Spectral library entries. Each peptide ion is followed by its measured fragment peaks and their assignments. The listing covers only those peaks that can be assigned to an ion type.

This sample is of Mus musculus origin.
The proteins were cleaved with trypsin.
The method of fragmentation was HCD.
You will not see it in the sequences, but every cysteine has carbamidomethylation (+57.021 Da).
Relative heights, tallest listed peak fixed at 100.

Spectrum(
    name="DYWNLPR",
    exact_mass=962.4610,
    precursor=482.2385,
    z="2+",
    peaks=[(136.076,18.2,"Y immonium"),(159.092,59.0,"W immonium"),(175.119,9.0,"y1+"),(251.103,80.2,"a2+"),(255.145,23.7,"y2-NH3+"),(272.173,23.5,"y2+"),(301.128,7.8,"internal WN"),(334.680,5.4,"y5-NH3++"),(385.257,10.7,"y3+"),(499.300,73.7,"y4+"),(668.357,10.5,"y5-NH3+"),(685.379,100.0,"y5+")]
)
Estimated confidence: very high

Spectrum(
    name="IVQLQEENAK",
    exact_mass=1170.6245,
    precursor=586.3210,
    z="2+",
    peaks=[(129.102,32.2,"y1-H2O+"),(185.164,100.0,"a2+"),(213.161,48.2,"b2+"),(461.237,55.6,"y4+"),(471.238,76.1,"y8-H2O++"),(590.278,78.5,"y5+"),(701.313,58.1,"y6-NH3+"),(718.340,54.2,"y6+"),(831.414,89.8,"y7+"),(942.463,64.0,"y8-NH3+")]
)
Estimated confidence: very high

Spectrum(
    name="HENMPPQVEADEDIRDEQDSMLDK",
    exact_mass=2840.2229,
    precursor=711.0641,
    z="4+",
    peaks=[(129.102,5.6,"y1-H2O+"),(147.113,13.0,"y1+"),(226.118,15.1,"internal PQ"),(262.140,18.2,"y2+"),(267.110,8.0,"b2+"),(305.124,15.0,"b5++"),(323.170,13.7,"internal PPQ"),(381.152,21.5,"b3+"),(484.199,13.4,"a4+"),(512.193,100.0,"b4+"),(609.245,19.2,"b5+"),(675.323,25.5,"y11++"),(797.355,8.2,"y13++"),(797.860,13.6,"y13++ isotope"),(834.359,40.1,"b7+"),(854.874,9.6,"y14++"),(855.377,11.6,"y14++ isotope"),(890.392,21.5,"y15++"),(890.891,25.8,"y15++ isotope"),(954.911,37.7,"y16++"),(1004.446,19.7,"y17++")]
)
Estimated confidence: very high

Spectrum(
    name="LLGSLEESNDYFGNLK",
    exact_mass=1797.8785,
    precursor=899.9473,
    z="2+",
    peaks=[(120.081,27.3,"F immonium"),(129.102,15.4,"y1-H2O+"),(136.076,15.3,"Y immonium"),(199.181,97.9,"a2+"),(227.176,58.1,"b2+"),(319.140,16.1,"internal FGN"),(353.216,30.0,"b4-H2O+"),(371.225,29.4,"b4+"),(431.261,80.4,"y4+"),(578.336,70.9,"y5+"),(741.398,59.6,"y6+"),(856.426,24.6,"y7+"),(970.472,25.4,"y8+"),(1057.494,89.7,"y9+"),(1168.532,26.4,"y10-H2O+"),(1169.530,29.2,"y10-NH3+"),(1186.538,100.0,"y10+"),(1297.585,19.2,"y11-H2O+"),(1315.581,93.5,"y11+"),(1428.676,32.3,"y12+"),(1572.703,51.0,"y14+")]
)
Estimated confidence: very high